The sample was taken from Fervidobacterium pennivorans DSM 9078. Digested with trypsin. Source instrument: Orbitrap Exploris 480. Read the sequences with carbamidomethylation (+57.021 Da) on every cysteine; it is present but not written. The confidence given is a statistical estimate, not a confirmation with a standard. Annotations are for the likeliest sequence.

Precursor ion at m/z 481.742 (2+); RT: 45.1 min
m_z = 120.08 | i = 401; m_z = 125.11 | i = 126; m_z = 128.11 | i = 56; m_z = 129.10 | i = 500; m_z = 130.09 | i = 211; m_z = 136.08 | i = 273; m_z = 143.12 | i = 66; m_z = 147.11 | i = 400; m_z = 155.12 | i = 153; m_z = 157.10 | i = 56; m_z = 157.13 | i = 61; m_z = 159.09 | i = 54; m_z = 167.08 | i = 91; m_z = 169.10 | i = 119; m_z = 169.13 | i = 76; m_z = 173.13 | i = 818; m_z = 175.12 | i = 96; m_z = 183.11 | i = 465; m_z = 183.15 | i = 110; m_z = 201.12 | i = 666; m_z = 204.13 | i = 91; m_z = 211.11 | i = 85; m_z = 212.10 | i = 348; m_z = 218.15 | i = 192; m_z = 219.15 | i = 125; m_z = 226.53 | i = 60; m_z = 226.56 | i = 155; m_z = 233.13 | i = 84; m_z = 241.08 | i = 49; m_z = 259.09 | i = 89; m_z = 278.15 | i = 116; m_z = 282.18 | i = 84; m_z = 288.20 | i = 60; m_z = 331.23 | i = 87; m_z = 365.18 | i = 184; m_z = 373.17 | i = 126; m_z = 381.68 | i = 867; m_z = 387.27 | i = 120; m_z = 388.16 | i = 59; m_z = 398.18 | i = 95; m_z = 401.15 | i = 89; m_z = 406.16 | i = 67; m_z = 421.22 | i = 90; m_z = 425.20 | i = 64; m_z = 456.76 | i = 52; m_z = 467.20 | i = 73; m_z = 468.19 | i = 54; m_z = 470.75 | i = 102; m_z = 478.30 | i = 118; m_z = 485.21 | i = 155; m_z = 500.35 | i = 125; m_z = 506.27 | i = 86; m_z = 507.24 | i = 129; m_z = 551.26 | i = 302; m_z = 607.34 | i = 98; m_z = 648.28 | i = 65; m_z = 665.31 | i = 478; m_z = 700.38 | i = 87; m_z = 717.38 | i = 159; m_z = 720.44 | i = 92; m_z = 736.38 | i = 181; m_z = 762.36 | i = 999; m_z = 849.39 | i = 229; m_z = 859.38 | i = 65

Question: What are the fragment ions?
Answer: 129.10 y1-H2O, 130.09 y1-NH3, 147.11 y1, 159.09 imm. W, 173.13 a2, 183.11 b2-H2O, 201.12 b2, 212.10 int(PN), 278.15 y2, 365.18 y3, 373.17 y6-NH3^2+, 381.68 y6^2+, 398.18 int(PNW), 425.20 y7^2+, 485.21 int(SPNW), 551.26 y4, 648.28 y5-NH3, 665.31 y5, 762.36 y6, 849.39 y7

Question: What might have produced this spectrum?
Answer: LSPNWSMK
Assignment confidence: 99%

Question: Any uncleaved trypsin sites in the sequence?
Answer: No, none.